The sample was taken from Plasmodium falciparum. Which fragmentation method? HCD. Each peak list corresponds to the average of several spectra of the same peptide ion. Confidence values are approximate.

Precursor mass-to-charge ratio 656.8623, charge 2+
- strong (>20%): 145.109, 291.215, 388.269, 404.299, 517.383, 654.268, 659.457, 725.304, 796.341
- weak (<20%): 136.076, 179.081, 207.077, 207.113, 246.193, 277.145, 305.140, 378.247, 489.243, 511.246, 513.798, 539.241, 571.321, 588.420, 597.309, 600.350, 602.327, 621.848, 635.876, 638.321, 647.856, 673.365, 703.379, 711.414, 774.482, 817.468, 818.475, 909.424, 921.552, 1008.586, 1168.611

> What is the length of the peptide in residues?
The peptide has 9 residues.

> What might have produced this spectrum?
(+144.10)-C(+57.02)SFDAAILK(+144.10) - very high, 99%

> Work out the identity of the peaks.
{"cleaved tag": 145.109, "a(1)": 277.145, "y(1)": 291.215, "b(1)": 305.140, "y(2)": 404.299, "a(3)": 511.246, "y(3)": 517.383, "b(3)": 539.241, "y(4)": 588.420, "parent-H2O++": 647.856, "b(4)": 654.268, "y(5)": 659.457, "b(5)": 725.304, "y(6)": 774.482, "b(6)": 796.341, "b(7)": 909.424, "y(7)": 921.552, "y(8)": 1008.586}